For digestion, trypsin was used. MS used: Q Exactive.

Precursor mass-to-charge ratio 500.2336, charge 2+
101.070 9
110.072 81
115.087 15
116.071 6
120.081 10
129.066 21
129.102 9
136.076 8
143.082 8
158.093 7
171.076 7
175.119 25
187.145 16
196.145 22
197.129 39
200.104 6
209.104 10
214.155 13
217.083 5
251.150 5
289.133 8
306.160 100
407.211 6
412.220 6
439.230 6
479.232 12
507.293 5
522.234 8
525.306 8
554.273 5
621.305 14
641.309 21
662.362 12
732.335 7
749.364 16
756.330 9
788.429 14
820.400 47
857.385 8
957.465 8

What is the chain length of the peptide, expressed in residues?
Length: 9 residues.

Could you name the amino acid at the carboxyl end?
Arginine, symbol R.

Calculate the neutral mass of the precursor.
998.453 Da = 2 × (m/z − 1.00728).

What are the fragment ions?
a2 at 115.09; imm F at 120.08; b2 at 143.08; y1-NH3 at 158.09; y1 at 175.12; y2-NH3 at 289.13; y2 at 306.16; y3 at 407.21; y4 at 554.27; y5 at 641.31; y6 at 756.33; y7 at 857.39

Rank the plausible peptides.
AATDSFTMR
Probability: 0.99
Other contenders: none found

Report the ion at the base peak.
Peak at m/z 306.160, assigned y2: the last 2 residues (MR), charge 1+.

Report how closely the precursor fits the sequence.
The calculated value is m/z 500.2318, and the resulting error is +3.5 ppm.

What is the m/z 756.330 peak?
That peak, m/z 756.330, is y6: the last 6 residues (DSFTMR), charge 1+.